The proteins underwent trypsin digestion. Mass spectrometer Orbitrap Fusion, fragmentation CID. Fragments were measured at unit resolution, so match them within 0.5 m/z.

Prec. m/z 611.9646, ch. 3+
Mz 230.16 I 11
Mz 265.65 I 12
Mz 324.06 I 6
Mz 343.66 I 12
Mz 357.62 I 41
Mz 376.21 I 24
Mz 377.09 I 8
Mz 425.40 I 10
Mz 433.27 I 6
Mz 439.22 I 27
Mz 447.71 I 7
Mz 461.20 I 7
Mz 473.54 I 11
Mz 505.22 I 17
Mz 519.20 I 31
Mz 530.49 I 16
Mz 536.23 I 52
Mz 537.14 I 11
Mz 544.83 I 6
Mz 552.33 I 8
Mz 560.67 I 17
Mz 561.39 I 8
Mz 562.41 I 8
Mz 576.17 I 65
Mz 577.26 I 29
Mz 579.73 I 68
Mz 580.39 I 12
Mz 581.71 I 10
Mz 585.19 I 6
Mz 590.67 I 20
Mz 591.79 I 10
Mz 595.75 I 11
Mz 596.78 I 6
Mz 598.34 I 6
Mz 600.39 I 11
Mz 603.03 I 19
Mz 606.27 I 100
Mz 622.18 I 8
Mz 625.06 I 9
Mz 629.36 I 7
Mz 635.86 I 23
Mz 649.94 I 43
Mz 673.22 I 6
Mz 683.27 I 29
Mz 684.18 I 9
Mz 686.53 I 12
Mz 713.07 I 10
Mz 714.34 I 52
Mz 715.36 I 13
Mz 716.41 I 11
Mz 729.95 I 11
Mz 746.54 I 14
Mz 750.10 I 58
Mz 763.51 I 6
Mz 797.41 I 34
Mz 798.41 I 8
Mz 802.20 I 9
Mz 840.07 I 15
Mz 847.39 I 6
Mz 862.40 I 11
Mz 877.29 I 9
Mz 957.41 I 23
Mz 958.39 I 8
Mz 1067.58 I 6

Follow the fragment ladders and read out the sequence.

Precursor: m/z 611.9646; charge: 3+; neutral mass: 1832.872 Da.

We read the y series from the C-terminus, starting from water plus a proton (19.018):
y1 376.21: +357.19 = K(+229.16)
y2 536.23: +160.02 = C(+57.02)
y3 683.27: +147.04 = F
y4 797.41: +114.14 = N
y5 957.41: +160.00 = C(+57.02)
From the last y ion to the intact peptide (MH+): 876.47 = a gap (residues unknown)

b series from the N-terminal end, starting value H+ (1.007):
b? 714.34: +713.33 = a gap (residues unknown)
b? 877.29: +162.95 = Y

The steps fix {713.33}YC[Carbamidomethyl]NFC[Carbamidomethyl]K[TMT6plex], where a mass stands for residues that they leave open.

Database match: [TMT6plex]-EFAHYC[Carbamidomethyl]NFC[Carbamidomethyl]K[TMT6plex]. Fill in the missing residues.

[TMT6plex]-EFAH weighs 713.370, for the gap of 713.33.
Whole peptide: calculated 1832.874 Da, measured 1832.872.

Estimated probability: 99%
Peaks accounted for: 376.21 -> y1+; 536.23 -> y2+; 683.27 -> y3+; 797.41 -> y4+; 957.41 -> y5+; 560.67 -> y6++; 629.36 -> y7++; 714.34 -> b4+; 357.62 -> b4++; 877.29 -> b5+; 439.22 -> b5++; 519.20 -> b6++; 576.17 -> b7++; 649.94 -> b8++; 729.95 -> b9++; 606.27 -> precursor-H2O+++; 377.09 -> y1+ M+1; 537.14 -> y2+ M+1; 684.18 -> y3+ M+1; 715.36 -> b4+ M+1; 798.41 -> y4+ M+1; 958.39 -> y5+ M+1